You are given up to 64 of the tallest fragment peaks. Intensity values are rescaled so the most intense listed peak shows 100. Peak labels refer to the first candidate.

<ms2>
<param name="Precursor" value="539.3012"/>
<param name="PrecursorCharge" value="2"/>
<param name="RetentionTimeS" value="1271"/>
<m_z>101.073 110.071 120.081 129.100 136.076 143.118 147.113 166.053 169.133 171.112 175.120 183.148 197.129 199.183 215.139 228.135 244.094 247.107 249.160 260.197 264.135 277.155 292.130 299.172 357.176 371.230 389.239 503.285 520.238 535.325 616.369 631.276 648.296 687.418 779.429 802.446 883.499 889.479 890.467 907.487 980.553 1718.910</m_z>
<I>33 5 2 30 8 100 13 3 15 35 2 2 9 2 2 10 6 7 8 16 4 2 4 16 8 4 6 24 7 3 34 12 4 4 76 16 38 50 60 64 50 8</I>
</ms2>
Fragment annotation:
imm. Y: 136.076
a2+: 143.118
y1+: 147.113
b2+: 171.112
internal VQ: 228.135
internal NE: 244.094
internal YL-CO: 249.160
y2+: 260.197
internal QY-CO: 264.135
internal YL: 277.155
internal QY: 292.130
b3+: 299.172
internal LNE: 357.176
y3-H2O+: 371.230
y3+: 389.239
y4+: 503.285
internal YLNE: 520.238
y5+: 616.369
y6+: 779.429
y7-H2O+: 889.479
y7-NH3+: 890.467
y7+: 907.487
Shortlist:
1. AVQYLNEIK: 99%
PTMs: none | Formula: C49H80N12O15 | Monoisotopic mass: 1076.5866 Da | Precursor error: +1.1 ppm | Intensity explained: 69% | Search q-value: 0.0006 | Observed mass: 1076.588 Da

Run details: The digesting enzyme was trypsin.